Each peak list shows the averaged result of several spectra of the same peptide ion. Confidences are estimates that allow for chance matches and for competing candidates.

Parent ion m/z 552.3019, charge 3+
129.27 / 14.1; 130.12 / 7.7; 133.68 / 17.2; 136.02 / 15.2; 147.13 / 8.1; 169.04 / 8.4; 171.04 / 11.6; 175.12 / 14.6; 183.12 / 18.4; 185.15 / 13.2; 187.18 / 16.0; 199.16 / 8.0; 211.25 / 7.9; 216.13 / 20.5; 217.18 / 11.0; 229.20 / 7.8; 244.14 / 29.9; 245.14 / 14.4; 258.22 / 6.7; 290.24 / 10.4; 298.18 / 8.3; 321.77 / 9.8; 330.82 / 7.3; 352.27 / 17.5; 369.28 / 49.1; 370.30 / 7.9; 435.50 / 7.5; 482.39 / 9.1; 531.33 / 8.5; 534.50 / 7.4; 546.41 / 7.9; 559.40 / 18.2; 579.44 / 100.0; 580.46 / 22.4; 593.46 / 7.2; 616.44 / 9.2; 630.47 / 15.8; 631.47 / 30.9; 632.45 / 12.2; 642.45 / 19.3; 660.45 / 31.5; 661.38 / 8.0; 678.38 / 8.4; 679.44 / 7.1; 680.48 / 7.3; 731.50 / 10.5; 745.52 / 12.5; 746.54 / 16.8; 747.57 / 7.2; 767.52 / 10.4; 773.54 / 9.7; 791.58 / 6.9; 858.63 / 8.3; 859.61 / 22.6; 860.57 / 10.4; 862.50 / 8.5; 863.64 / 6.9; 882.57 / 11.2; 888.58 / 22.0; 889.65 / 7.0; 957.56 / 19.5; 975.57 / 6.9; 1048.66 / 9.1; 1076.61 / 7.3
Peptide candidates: {"RTPGFTLDSTPLPPR": "firm, 99%"}
Calculated monoisotopic mass: 1653.8839 Da
Bonds covered: 10 of 14
Residues whose order the peaks leave open: R1-T2, P3-F5
Marked peaks:
* 129.27 = a1
* 175.12 = y1
* 185.15 = y3^2+
* 258.22 = b2
* 290.24 = y5^2+
* 330.82 = b6^2+
* 352.27 = y3-NH3
* 369.28 = y3
* 370.30 = y3 isotope
* 482.39 = y4
* 546.41 = precursor-H2O^3+
* 559.40 = b5
* 579.44 = y5
* 580.46 = y5 isotope
* 660.45 = b6
* 661.38 = b6 isotope
* 680.48 = y6
* 767.52 = y7
* 773.54 = b7
* 882.57 = y8
* 888.58 = b8
* 889.65 = b8 isotope
* 957.56 = b9-H2O
* 975.57 = b9
* 1076.61 = b10

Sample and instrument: Species of origin: Zea mays. Peptides were fragmented with HCD. Fragment tolerance: 0.5 m/z.